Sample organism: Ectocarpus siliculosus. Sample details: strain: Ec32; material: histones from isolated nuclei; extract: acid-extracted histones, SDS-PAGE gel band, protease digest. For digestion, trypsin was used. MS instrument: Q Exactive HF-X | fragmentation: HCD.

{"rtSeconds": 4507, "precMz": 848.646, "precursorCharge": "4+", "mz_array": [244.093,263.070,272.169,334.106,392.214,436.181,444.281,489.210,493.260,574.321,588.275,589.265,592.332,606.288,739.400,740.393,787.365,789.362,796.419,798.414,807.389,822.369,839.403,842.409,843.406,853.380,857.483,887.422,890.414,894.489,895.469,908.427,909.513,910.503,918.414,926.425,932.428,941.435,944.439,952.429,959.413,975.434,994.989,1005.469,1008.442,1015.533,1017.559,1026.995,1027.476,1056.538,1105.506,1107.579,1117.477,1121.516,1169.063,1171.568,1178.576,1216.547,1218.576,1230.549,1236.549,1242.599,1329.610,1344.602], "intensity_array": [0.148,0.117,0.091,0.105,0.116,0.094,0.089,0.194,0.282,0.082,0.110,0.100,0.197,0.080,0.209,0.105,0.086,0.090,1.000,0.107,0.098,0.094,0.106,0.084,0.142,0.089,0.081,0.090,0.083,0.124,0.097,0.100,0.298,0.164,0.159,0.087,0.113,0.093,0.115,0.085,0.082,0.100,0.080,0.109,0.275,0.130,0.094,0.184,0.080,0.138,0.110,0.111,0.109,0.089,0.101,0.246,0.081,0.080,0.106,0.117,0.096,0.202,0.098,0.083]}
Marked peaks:
ion	m/z
internal NE	244.09
internal DM(ox)	263.07
internal ADM(ox)	334.11
y4	392.21
b4	436.18
b5-H2O	489.21
y5	493.26
y6-H2O	574.32
b6-H2O	588.28
b6-NH3	589.27
y6	592.33
b6	606.29
y7	739.40
y8	796.42
b17-NH3^2+	853.38
y9	909.51
b18^2+	918.41
b19^2+	975.43
y10	1056.54
y21^2+	1121.52
y11	1171.57
y12	1242.60
Suggested sequence: GYNTAVTGDDGVERDTAINEAADM(ox)LGFVTSGTK
Reliability: 0.90
Runners-up: none
Calculated mass: 3390.5522 Da
Share of listed intensity explained: 48%
Cleavages seen: 14 of 32
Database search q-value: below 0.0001
Protein match: Profilin (PFN1, D8LT76)
Protein positions: 42-74
Observed mass: 3390.555 Da